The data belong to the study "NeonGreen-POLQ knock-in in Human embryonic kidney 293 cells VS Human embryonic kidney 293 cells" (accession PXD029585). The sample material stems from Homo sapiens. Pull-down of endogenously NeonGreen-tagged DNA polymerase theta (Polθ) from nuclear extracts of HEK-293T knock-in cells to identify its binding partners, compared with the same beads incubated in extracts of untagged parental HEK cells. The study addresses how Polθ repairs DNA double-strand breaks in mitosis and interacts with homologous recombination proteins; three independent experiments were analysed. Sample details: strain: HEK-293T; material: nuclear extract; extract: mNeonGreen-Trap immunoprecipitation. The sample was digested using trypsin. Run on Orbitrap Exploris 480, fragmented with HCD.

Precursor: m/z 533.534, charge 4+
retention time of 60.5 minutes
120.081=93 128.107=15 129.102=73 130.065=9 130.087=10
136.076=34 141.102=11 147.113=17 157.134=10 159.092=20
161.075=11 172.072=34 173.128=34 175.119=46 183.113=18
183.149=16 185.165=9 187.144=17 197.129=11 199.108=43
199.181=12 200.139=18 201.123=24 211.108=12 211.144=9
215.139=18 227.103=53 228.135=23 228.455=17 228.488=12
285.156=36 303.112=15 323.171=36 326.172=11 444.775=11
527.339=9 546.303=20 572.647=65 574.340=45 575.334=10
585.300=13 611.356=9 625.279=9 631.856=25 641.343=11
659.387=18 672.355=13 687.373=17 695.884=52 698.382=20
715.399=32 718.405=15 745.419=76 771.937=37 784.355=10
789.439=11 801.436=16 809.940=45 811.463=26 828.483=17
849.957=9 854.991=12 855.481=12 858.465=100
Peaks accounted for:
ion	m/z
imm. F	120.081
NG internal	172.072
y1	175.119
IT-28 internal	187.144
PV internal	197.129
TP internal	199.108
a2	200.139
b2-17	211.108
IT internal	215.139
PE internal	227.103
b2	228.135
b3	285.156
NGM internal	303.112
PEV internal	326.172
y7(2+)	444.775
y4	527.339
y14(3+)	572.647
y9(2+)	574.340
y10(2+)	631.856
y11-17(2+)	687.373
y11(2+)	695.884
y12(2+)	745.419
y13(2+)	809.940
y14-17(2+)	849.957
y14(2+)	858.465
Likeliest peptide: INGMPEVQDMKFITPVRR
Certainty: 99%
Modified residues: none; Theoretical neutral mass: 2130.1078 Da; Backbone bonds with an ion: 11 of 17; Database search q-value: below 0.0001; Source protein: Cytoskeleton-associated protein 2-like (CKAP2L, Q8IYA6); Residues: 672-689; Species: Homo sapiens